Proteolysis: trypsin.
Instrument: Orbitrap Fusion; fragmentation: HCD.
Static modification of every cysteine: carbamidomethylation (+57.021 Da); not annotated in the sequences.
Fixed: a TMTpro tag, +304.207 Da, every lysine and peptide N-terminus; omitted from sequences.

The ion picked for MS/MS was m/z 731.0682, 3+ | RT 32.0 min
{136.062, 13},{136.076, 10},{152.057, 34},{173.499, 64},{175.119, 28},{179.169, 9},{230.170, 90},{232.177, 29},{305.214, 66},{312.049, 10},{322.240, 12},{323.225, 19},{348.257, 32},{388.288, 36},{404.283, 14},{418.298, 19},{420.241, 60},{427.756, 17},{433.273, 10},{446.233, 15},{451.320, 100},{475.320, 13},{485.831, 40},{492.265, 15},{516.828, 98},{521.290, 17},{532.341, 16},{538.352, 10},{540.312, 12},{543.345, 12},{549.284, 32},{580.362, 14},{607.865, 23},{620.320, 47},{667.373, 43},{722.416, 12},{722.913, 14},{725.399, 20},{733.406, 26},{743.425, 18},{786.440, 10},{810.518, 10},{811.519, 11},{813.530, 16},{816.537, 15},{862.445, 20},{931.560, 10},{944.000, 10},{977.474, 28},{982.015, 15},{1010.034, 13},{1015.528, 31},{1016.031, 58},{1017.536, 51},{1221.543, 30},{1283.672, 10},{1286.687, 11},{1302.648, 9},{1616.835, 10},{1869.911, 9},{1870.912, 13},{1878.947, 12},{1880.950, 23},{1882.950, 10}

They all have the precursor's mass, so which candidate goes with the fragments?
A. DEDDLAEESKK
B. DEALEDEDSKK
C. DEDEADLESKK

Candidate B, DEALEDEDSKK. b and y ions that find a matching peak: 5 for A, 12 for B and 5 for C.

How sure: 98%
Peak annotations: 451.320: y1 | 305.214: cleaved tag | 420.241: b1 | 620.320: b3 | 485.831: y3^2+ | 549.284: b2 | 1221.543: b8 | 977.474: b6 | 733.406: b4 | 607.865: y5^2+ | 862.445: b5 | 725.399: prec-NH3^3+ | 521.290: a2 | 543.345: y4^2+ | 786.440: y8^2+